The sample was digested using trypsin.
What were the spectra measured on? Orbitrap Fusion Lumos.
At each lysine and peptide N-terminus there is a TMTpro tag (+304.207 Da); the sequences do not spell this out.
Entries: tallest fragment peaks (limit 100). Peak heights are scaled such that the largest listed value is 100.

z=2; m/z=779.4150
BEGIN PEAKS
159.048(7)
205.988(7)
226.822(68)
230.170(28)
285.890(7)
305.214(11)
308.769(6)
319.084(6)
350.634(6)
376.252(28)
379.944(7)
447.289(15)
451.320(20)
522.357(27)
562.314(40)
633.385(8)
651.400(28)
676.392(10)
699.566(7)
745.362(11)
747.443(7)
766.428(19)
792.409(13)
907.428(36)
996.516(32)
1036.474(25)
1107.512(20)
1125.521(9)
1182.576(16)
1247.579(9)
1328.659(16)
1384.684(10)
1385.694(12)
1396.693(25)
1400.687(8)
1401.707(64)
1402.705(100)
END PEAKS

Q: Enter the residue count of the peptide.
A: The peptide is 9 residues long.

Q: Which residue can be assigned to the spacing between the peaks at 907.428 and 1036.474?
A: The gap comes to 129.046. The residue that fits is glutamate (E), residue mass 129.043.

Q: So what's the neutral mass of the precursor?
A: 1556.815 Da = 2 × (m/z − 1.00728).

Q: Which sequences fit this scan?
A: AADTEDEAK (confidence 99%)

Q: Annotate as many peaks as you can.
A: y1 = 451.320, y2 = 522.357, y3 = 651.400, y4 = 766.428, y6 = 996.516, y8 = 1182.576, b1 = 376.252, b2 = 447.289, b3 = 562.314, b5 = 792.409, b6 = 907.428, b7 = 1036.474, b8 = 1107.512, y3-H2O = 633.385, intact tag = 305.214

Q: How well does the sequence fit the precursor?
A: The deviation from the calculated m/z of 779.4162 is -1.6 ppm.

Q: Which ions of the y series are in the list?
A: y1, y2, y3, y4, y6 and y8.

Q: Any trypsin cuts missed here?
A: Missed sites: 0.

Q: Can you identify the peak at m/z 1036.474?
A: The signal at m/z 1036.474 is annotated b7: the first 7 residues (AADTEDE), charge 1+.